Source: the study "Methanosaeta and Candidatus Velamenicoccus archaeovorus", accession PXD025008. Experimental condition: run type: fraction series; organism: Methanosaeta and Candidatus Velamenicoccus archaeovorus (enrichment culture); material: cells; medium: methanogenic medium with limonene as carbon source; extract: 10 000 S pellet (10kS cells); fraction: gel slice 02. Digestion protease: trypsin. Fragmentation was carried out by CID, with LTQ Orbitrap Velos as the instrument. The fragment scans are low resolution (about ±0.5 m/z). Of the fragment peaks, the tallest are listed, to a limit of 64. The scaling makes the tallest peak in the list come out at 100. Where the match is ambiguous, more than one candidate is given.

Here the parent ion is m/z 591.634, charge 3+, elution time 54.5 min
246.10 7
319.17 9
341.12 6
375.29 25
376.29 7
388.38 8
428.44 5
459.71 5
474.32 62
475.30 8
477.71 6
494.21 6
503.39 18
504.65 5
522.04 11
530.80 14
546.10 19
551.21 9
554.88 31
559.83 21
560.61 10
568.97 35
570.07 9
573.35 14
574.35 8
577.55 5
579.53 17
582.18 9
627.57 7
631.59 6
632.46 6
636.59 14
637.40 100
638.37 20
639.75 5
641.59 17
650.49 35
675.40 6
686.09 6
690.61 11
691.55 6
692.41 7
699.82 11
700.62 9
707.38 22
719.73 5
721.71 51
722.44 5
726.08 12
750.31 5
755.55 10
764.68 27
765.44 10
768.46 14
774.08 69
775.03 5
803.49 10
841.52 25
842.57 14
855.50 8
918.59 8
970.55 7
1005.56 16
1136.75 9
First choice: LLGKDYIDSMYVEAR
Confidence: 99%
Monoisotopic mass: 1771.8815 Da
Backbone bonds with an ion: 8 of 14
Precursor neutral mass: 1771.880 Da
Fragment assignments:
| m/z | ion |
|---|---|
| 637.40 | y5 |
| 774.08 | y13 2+ |
| 474.32 | y4 |
| 650.49 | b11 2+ |
| 568.97 | b10 2+ |
| 764.68 | b13 2+ |
| 375.29 | y3 |
| 559.83 | b10-H2O 2+ |
| 638.37 | y5 iso1 |
| 503.39 | b9 2+ |
| 641.59 | b11-H2O 2+ |
| 1005.56 | b9 |
| 768.46 | y6 |
| 699.82 | b12 2+ |
| 755.55 | b13-H2O 2+ |
| 803.49 | b7 |
| 1136.75 | b10 |
| 319.17 | y5 2+ |
| 475.30 | y4 iso1 |
| 855.50 | y7 |
| 918.59 | b8 |
| 246.10 | y2 |
| 376.29 | y3 iso1 |
| 970.55 | y8 |
| 459.71 | b8 2+ |
| 428.44 | y7 2+ |